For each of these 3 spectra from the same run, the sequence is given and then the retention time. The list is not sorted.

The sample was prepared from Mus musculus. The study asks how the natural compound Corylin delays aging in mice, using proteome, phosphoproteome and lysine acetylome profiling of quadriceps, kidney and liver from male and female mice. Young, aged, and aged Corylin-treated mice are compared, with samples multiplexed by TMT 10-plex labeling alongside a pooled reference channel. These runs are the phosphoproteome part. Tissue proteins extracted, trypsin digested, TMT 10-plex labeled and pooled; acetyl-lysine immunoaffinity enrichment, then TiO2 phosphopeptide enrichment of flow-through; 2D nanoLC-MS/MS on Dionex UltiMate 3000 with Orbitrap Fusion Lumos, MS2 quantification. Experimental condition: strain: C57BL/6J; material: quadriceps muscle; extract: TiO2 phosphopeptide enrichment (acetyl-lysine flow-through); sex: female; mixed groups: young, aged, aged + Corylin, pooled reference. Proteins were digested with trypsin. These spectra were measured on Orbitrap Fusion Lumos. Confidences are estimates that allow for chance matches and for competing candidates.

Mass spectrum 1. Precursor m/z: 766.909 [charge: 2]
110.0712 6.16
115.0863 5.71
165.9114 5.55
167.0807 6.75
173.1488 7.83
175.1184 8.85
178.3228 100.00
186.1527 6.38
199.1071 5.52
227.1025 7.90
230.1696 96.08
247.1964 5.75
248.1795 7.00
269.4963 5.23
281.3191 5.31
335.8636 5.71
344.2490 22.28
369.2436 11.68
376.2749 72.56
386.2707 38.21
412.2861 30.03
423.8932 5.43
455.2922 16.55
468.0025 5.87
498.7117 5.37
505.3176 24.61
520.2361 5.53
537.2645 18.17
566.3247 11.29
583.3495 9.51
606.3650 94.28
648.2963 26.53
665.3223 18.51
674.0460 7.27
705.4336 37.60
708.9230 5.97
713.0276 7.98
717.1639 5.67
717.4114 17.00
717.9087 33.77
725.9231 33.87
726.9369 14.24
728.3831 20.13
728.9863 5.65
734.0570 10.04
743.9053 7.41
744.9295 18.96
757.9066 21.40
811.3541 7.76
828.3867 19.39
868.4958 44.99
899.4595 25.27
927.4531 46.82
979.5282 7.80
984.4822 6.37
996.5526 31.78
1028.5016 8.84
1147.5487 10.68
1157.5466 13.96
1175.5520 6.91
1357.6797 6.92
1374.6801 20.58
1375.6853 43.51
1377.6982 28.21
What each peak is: 376.2749 y(1); 505.3176 y(2); 606.3650 y(3); 705.4336 y(4); 868.4958 y(5); 996.5526 y(6); 1147.5487 y(7); 386.2707 b(1); 537.2645 b(2); 665.3223 b(3); 828.3867 b(4); 927.4531 b(5); 1028.5016 b(6); 1157.5466 b(7); 979.5282 y(6)-NH3; 520.2361 b(2)-NH3; 648.2963 b(3)-NH3; 811.3541 b(4)-NH3; 899.4595 a(5); 757.9066 parent-H2O++; 230.1696 cleaved tag
Call: [TMT6plex]-RC[Trioxidation]QYVTEK[TMT6plex] (90%)
tR = 27.8 min

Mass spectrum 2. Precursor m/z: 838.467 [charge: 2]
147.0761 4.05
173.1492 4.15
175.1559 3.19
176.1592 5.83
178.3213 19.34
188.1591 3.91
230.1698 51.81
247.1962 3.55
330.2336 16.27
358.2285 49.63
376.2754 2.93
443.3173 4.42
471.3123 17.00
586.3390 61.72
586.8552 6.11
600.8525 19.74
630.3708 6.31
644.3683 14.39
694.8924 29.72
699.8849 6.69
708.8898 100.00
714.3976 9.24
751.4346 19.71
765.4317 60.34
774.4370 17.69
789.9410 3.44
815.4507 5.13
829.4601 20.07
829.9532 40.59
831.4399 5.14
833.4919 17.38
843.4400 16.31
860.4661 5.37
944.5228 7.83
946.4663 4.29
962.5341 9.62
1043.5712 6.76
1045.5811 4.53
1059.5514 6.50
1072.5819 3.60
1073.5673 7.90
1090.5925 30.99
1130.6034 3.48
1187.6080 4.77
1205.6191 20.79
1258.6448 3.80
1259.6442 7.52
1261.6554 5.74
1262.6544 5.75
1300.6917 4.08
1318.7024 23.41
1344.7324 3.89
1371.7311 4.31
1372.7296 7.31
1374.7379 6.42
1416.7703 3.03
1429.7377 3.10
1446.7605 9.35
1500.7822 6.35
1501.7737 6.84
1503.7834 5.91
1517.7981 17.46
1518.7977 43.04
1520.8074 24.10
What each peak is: 147.0761 y(1); 833.4919 y(5); 962.5341 y(6); 1090.5925 y(7); 1205.6191 y(8); 1318.7024 y(9); 358.2285 b(1); 471.3123 b(2); 586.3390 b(3); 714.3976 b(4); 843.4400 b(5); 600.8525 b(6)++; 644.3683 b(7)++; 1416.7703 b(8); 708.8898 b(8)++; 765.4317 b(9)++; 944.5228 y(6)-H2O; 1072.5819 y(7)-H2O; 1073.5673 y(7)-NH3; 1187.6080 y(8)-H2O; 1300.6917 y(9)-H2O; 699.8849 b(8)-H2O++; 330.2336 a(1); 443.3173 a(2); 815.4507 a(5); 829.4601 parent-H2O++; 829.9532 parent-NH3++; 230.1698 cleaved tag
Call: [TMT6plex]-QIDQEK[TMT6plex]SELQ (99%)
tR = 37.1 min

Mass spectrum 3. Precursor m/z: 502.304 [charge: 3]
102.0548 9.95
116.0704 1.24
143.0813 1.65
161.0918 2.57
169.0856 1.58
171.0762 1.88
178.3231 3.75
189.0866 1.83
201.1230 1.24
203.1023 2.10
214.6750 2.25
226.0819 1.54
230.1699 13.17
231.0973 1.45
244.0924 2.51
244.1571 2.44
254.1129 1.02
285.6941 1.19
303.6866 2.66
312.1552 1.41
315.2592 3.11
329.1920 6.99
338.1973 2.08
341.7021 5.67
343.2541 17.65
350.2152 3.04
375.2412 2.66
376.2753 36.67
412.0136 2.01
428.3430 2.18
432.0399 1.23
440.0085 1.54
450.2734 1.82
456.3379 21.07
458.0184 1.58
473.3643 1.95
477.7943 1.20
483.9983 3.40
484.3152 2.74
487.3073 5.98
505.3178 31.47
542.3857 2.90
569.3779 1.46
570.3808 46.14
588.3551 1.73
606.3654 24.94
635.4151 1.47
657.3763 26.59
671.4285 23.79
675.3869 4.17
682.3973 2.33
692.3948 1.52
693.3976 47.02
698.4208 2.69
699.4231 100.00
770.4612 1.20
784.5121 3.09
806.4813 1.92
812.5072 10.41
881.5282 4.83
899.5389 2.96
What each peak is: 376.2753 y(1); 505.3178 y(2); 606.3654 y(3); 303.6866 y(3)++; 693.3976 y(4); 806.4813 y(5); 343.2541 b(1); 456.3379 b(2); 570.3808 b(3); 699.4231 b(4); 812.5072 b(5); 899.5389 b(6); 487.3073 y(2)-H2O; 588.3551 y(3)-H2O; 675.3869 y(4)-H2O; 338.1973 y(4)-H2O++; 682.3973 b(4)-NH3; 881.5282 b(6)-H2O; 315.2592 a(1); 428.3430 a(2); 542.3857 a(3); 671.4285 a(4); 784.5121 a(5); 161.0918 ST-CO internal; 171.0762 ST-H2O internal; 189.0866 ST internal; 201.1230 LS internal; 203.1023 TQ[Deamidated]-CO internal; 226.0819 NE-H2O internal; 231.0973 TQ[Deamidated] internal; 244.0924 NE internal; 102.0548 imm(E); 230.1699 cleaved tag
Call: [TMT6plex]-LINELSTQ[Deamidated]K[TMT6plex] (99%)
tR = 57.5 min